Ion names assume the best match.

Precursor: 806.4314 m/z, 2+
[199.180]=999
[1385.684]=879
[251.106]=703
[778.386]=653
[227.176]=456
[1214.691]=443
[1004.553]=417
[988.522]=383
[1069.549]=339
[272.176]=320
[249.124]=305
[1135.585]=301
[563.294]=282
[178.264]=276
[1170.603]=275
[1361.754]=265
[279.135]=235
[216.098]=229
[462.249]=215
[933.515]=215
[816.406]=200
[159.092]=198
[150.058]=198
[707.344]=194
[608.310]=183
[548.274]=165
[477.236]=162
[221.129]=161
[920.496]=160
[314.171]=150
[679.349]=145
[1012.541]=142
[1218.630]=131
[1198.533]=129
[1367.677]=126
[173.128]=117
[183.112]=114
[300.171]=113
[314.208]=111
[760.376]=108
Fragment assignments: 150.058 (y(1)); 251.106 (y(2)); 608.310 (y(5)); 679.349 (y(6)); 816.406 (y(7)); 1069.549 (y(10)); 1170.603 (y(11)); 1385.684 (y(13)); 227.176 (b(2)); 314.208 (b(3)); 933.515 (b(9)); 1004.553 (b(10)); 1214.691 (b(12)); 1361.754 (b(13)); 1367.677 (y(13)-H2O); 199.180 (a(2)); 216.098 (int. SQ); 221.129 (int. FT-CO); 249.124 (int. FT)
Interpretation: LISQTGPVHAPIFTM, probability 99%
Formula: C74H118N18O20S
Calculated monoisotopic mass: 1610.8490 Da
Matched intensity: 59%
Backbone bonds with an ion: 10 of 14
From protein: Interleukin enhancer-binding factor 3 (Ilf3, Q9Z1X4)
Residues: 420-434
Measured neutral mass: 1610.848 Da

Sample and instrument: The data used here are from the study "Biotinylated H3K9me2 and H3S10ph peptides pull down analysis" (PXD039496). Sample organism: Mus musculus. Protein cleavage by trypsin. Instrument | Orbitrap Fusion Lumos. The software merged each recognised isotope cluster into one peak at charge 1.